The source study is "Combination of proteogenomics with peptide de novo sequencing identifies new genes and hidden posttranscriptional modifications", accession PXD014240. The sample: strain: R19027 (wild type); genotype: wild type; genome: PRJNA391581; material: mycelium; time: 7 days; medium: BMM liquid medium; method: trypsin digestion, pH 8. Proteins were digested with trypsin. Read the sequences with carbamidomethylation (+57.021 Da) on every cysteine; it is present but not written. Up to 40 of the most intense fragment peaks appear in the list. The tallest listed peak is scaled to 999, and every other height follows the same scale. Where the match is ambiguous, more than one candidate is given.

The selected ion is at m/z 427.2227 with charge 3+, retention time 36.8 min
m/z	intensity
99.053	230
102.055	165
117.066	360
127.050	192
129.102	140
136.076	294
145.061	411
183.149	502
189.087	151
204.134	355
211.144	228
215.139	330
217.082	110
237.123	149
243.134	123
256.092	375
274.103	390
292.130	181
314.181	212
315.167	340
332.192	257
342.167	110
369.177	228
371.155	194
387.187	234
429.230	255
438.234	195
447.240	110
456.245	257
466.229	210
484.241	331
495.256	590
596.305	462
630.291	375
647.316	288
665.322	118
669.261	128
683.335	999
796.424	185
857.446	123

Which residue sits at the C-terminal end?
That is lysine (K).

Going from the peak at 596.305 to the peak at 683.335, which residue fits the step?
The spacing of 87.030 matches serine (S), whose residue mass is 87.032.

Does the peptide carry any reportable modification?
No, nothing to report.

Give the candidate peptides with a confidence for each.
GSELPLSTYQGK (confidence 99%)

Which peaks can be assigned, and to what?
immonium E	102.055
a2	117.066
b2-H2O	127.050
y1-H2O	129.102
immonium Y	136.076
b2	145.061
int. LP-CO	183.149
int. ST	189.087
y2	204.134
int. LP	211.144
int. EL-CO	215.139
int. SE	217.082
int. EL	243.134
b3-H2O	256.092
b3	274.103
int. YQ	292.130
y3-H2O	314.181
y3-NH3	315.167
y3	332.192
b4-H2O	369.177
b4	387.187
y8-H2O++	438.234
y8++	447.240
a5	456.245
b5-H2O	466.229
b5	484.241
y4	495.256
y5	596.305
y6-H2O	665.322
y6	683.335
y7	796.424

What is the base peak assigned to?
The m/z 683.335 peak is y6, meaning the last 6 residues (STYQGK), charge 1+.

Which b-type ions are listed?
b2, b3, b4 and b5.

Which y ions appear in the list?
y2, y3, y4, y5, y6, y7 and y8.

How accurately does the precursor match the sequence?
The calculated m/z comes out at 427.2225, for an error of +0.5 ppm.